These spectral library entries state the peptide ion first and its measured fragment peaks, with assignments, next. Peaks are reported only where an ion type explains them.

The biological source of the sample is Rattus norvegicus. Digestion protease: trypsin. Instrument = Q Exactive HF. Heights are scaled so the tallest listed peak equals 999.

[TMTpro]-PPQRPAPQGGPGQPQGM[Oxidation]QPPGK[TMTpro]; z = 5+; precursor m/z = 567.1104
mz 155.08 abund 66 [internal GP]
mz 198.12 abund 43 [internal PQ-28]
mz 226.12 abund 142 [internal PQ]
mz 269.12 abund 44 [internal GGPG]
mz 283.14 abund 251 [internal PQG]
mz 305.21 abund 143 [cleaved tag]
mz 430.18 abund 78 [internal PQGM[Oxidation]]
mz 451.32 abund 222 [y1]
mz 494.24 abund 44 [internal PQGGPG]
mz 508.34 abund 270 [y2]
mz 558.23 abund 96 [internal PQGM[Oxidation]Q]
mz 605.39 abund 743 [y3]
mz 702.45 abund 679 [y4]
mz 766.45 abund 46 [b4-17]
mz 783.48 abund 71 [b4]
mz 813.48 abund 58 [y5-17]
mz 951.57 abund 401 [b6]
mz 1148.69 abund 71 [a8]
mz 1176.68 abund 194 [b8]
mz 1205.71 abund 44 [a9]
mz 1233.70 abund 242 [b9]
mz 1259.67 abund 42 [y9]
mz 1262.73 abund 213 [a10]
mz 1273.70 abund 137 [b10-17]
mz 1290.72 abund 999 [b10]
mz 1387.77 abund 132 [b11]
mz 1416.80 abund 61 [a12]
mz 1444.80 abund 249 [b12]
mz 1572.86 abund 324 [b13]
Chance of being right: 0.90
Competing matches: [TMTpro]-PPQRPAPQGGPGQP[Oxidation]QGMQPPGK[TMTpro] (prob. 0.05)

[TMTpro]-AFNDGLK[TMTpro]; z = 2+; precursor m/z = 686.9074
mz 305.21 abund 122 [cleaved tag]
mz 348.26 abund 78 [a1]
mz 376.25 abund 224 [b1]
mz 451.32 abund 274 [y1]
mz 495.32 abund 23 [a2]
mz 523.32 abund 73 [b2]
mz 564.40 abund 45 [y2]
mz 609.37 abund 17 [a3]
mz 621.43 abund 358 [y3]
mz 637.36 abund 82 [b3]
mz 677.90 abund 27 [precursor-18^2+]
mz 678.39 abund 39 [precursor-17^2+]
mz 736.45 abund 97 [y4]
mz 752.39 abund 377 [b4]
mz 809.41 abund 118 [b5]
mz 850.49 abund 109 [y5]
mz 894.50 abund 77 [a6]
mz 922.49 abund 154 [b6]
mz 997.56 abund 155 [y6]
mz 1372.81 abund 999 [precursor]
Chance of being right: 0.99

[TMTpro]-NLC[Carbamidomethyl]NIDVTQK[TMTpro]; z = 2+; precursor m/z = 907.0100
mz 305.21 abund 108 [cleaved tag]
mz 391.26 abund 20 [a1]
mz 419.26 abund 156 [b1]
mz 451.32 abund 177 [y1]
mz 504.35 abund 40 [a2]
mz 532.34 abund 92 [b2]
mz 562.35 abund 26 [y2-17]
mz 579.38 abund 94 [y2]
mz 664.38 abund 24 [a3]
mz 680.43 abund 200 [y3]
mz 692.37 abund 89 [b3]
mz 778.42 abund 26 [a4]
mz 779.50 abund 166 [y4]
mz 806.42 abund 171 [b4]
mz 891.50 abund 59 [a5]
mz 894.52 abund 154 [y5]
mz 898.01 abund 38 [precursor-18^2+]
mz 919.50 abund 138 [b5]
mz 1007.61 abund 51 [y6]
mz 1017.50 abund 27 [b6-17]
mz 1034.53 abund 373 [b6]
mz 1105.60 abund 25 [a7]
mz 1116.57 abund 15 [b7-17]
mz 1121.65 abund 64 [y7]
mz 1133.60 abund 189 [b7]
mz 1216.63 abund 26 [b8-18]
mz 1234.64 abund 104 [b8]
mz 1281.68 abund 64 [y8]
mz 1344.69 abund 21 [b9-18]
mz 1362.70 abund 64 [b9]
mz 1394.76 abund 48 [y9]
mz 1813.02 abund 999 [precursor]
Chance of being right: 0.99

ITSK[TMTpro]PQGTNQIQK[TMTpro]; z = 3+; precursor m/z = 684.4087
mz 187.14 abund 95 [a2]
mz 197.13 abund 71 [b2-18]
mz 198.12 abund 56 [internal PQ-28]
mz 215.14 abund 56 [b2]
mz 226.12 abund 213 [internal PQ]
mz 243.11 abund 64 [internal NQ]
mz 283.14 abund 79 [internal PQG]
mz 284.16 abund 42 [b3-18]
mz 305.21 abund 350 [cleaved tag]
mz 356.19 abund 33 [internal NQI]
mz 384.19 abund 60 [internal PQGT]
mz 451.32 abund 598 [y1]
mz 498.23 abund 92 [internal PQGTN]
mz 502.33 abund 103 [internal SK[TMTpro]-18]
mz 520.34 abund 326 [internal SK[TMTpro]]
mz 530.36 abund 52 [internal K[TMTpro]P]
mz 561.37 abund 114 [y2-18]
mz 562.35 abund 326 [y2-17]
mz 579.38 abund 999 [y2]
mz 603.38 abund 151 [internal TSK[TMTpro]-18]
mz 621.39 abund 207 [internal TSK[TMTpro]]
mz 626.29 abund 161 [internal PQGTNQ]
mz 692.46 abund 500 [y3]
mz 706.48 abund 244 [a4]
mz 716.46 abund 163 [b4-18]
mz 734.47 abund 699 [b4]
mz 745.45 abund 43 [internal SK[TMTpro]PQ]
mz 802.51 abund 42 [y4-18]
mz 803.49 abund 152 [y4-17]
mz 820.52 abund 126 [y4]
mz 934.56 abund 115 [y5]
mz 959.59 abund 81 [b6]
mz 1035.61 abund 49 [y6]
mz 1075.61 abund 51 [y7-17]
mz 1092.63 abund 123 [y7]
mz 1231.69 abund 90 [b9]
mz 1300.72 abund 128 [y9-17]
mz 1317.74 abund 291 [y9]
mz 1341.74 abund 89 [b10-18]
mz 1359.76 abund 76 [b10]
Chance of being right: 0.99

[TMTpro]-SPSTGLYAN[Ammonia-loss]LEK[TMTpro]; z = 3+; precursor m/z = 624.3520
mz 136.08 abund 779 [immonium Y]
mz 207.11 abund 48 [internal YA-28]
mz 235.11 abund 28 [internal YA]
mz 305.21 abund 110 [cleaved tag]
mz 364.25 abund 20 [a1]
mz 392.25 abund 257 [b1]
mz 451.32 abund 390 [y1]
mz 461.30 abund 22 [a2]
mz 548.34 abund 28 [a3]
mz 558.32 abund 38 [b3-18]
mz 562.35 abund 109 [y2-18]
mz 576.33 abund 70 [b3]
mz 580.36 abund 69 [y2]
mz 649.38 abund 19 [a4]
mz 659.37 abund 61 [b4-18]
mz 675.44 abund 21 [y3-18]
mz 677.38 abund 73 [b4]
mz 693.45 abund 30 [y3]
mz 706.41 abund 25 [a5]
mz 716.39 abund 239 [b5-18]
mz 734.40 abund 999 [b5]
mz 772.45 abund 34 [y4-18]
mz 773.44 abund 26 [y4-17]
mz 790.46 abund 177 [y4]
mz 819.49 abund 180 [a6]
mz 829.47 abund 34 [b6-18]
mz 843.49 abund 35 [y5-18]
mz 847.48 abund 636 [b6]
mz 861.50 abund 261 [y5]
mz 982.55 abund 20 [a7]
mz 1010.55 abund 57 [b7]
mz 1024.56 abund 100 [y6]
mz 1081.58 abund 25 [b8]
Chance of being right: 0.90

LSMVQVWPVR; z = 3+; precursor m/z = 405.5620
mz 158.09 abund 34 [y1-17]
mz 159.09 abund 999 [immonium W]
mz 169.13 abund 120 [internal PV-28]
mz 173.13 abund 43 [a2]
mz 175.12 abund 338 [y1]
mz 183.11 abund 41 [b2-18]
mz 186.12 abund 56 [y3^2+]
mz 191.08 abund 58 [internal SM-28]
mz 197.13 abund 59 [internal PV]
mz 200.14 abund 35 [internal VQ-28]
mz 201.12 abund 59 [b2]
mz 203.12 abund 76 [internal MV-28]
mz 219.08 abund 70 [internal SM]
mz 228.13 abund 130 [internal VQ]
mz 231.12 abund 40 [internal MV]
mz 257.16 abund 54 [y2-17]
mz 274.19 abund 70 [y2]
mz 286.15 abund 17 [internal VW]
mz 300.14 abund 19 [internal SMV-18]
mz 314.15 abund 174 [b3-18]
mz 318.15 abund 45 [internal SMV]
mz 327.20 abund 20 [internal VQV]
mz 332.16 abund 80 [b3]
mz 353.23 abund 40 [y3-18]
mz 354.21 abund 128 [y3-17]
mz 359.17 abund 50 [internal MVQ]
mz 371.24 abund 896 [y3]
mz 403.24 abund 61 [a4]
mz 413.22 abund 19 [b4-18]
mz 431.23 abund 80 [b4]
mz 446.21 abund 36 [internal SMVQ]
mz 540.29 abund 63 [y4-17]
mz 557.32 abund 286 [y4]
mz 559.29 abund 28 [b5]
mz 656.39 abund 130 [y5]
mz 767.42 abund 36 [y6-17]
mz 784.45 abund 62 [y6]
mz 883.51 abund 37 [y7]
Chance of being right: 0.99